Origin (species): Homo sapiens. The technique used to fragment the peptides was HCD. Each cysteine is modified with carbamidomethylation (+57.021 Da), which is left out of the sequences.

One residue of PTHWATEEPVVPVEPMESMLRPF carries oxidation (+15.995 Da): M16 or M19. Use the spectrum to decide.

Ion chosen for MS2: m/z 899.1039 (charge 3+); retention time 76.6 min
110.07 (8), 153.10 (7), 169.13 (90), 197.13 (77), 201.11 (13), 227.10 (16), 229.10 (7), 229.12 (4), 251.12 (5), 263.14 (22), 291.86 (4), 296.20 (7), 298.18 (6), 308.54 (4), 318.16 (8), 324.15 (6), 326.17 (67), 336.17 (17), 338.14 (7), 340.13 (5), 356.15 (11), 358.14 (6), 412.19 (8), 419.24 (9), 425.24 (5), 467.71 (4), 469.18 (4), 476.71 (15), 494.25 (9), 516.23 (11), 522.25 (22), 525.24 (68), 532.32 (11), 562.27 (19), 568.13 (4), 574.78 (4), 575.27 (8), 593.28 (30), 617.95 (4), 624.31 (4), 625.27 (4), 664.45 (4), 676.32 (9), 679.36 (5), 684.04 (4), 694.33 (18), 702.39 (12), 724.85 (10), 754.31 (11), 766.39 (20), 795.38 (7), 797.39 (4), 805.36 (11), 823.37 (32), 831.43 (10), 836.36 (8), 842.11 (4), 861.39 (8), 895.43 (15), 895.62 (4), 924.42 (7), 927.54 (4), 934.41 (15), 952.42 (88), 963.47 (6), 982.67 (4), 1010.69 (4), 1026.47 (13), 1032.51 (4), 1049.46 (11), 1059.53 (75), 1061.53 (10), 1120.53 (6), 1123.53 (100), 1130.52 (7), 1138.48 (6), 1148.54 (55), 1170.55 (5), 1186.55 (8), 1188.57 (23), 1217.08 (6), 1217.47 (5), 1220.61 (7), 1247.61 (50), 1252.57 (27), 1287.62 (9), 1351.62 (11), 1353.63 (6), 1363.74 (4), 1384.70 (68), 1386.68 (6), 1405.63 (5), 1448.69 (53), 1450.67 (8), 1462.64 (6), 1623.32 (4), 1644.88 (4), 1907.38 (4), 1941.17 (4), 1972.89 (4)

PTHWATEEPVVPVEPMESM[Oxidation]LRPF, with M19 as the site. The ion evidence from y(5) at 679.36, y(6) at 766.39 and y(7) at 895.43 matches a modified M19 and not a modification on M16.

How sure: very strong, 99%
Marked peaks: 1123.53: y(9), 169.13: internal PV-CO, 952.42: b(8), 197.13: internal PV, 1059.53: y(9)-CH4SO, 525.24: b(9)++, 1384.70: y(12)-CH4SO, 326.17: internal EPV, 1148.54: b(10), 1448.69: y(12), 1247.61: b(11), 823.37: b(7), 593.28: b(5), 1252.57: y(10), 1188.57: y(10)-CH4SO, 263.14: y(2), 522.25: b(4), 766.39: y(6), 562.27: y(9)++, 694.33: b(6), 336.17: b(3), 227.10: internal EP, 476.71: b(8)++, 895.43: y(7), 934.41: b(8)-H2O, 1026.47: y(8), 201.11: internal PM-CO, 702.39: y(6)-CH4SO, 356.15: internal EEP, 532.32: y(4), 1049.46: b(9), 1351.62: y(11), 516.23: b(9)-H2O++, 805.36: b(7)-H2O, 724.85: y(12)++, 831.43: y(7)-CH4SO, 676.32: y(11)++, 419.24: y(3), 494.25: a(4), 575.27: b(5)-H2O, 110.07: imm H, 412.19: b(7)++, 318.16: b(3)-H2O, 296.20: internal PVV, 229.10: internal PM, 338.14: internal EEP-H2O, 924.42: a(8), 1130.52: b(10)-H2O, 795.38: a(7), 358.14: internal EPM, 324.15: internal HW, 1120.53: a(10), 1217.08: b(21)++, 679.36: y(5), 340.13: internal EPM-H2O, 425.24: internal EPVV, 624.31: b(11)++, 229.12: internal VE, 467.71: b(8)-H2O++, 574.78: b(10)++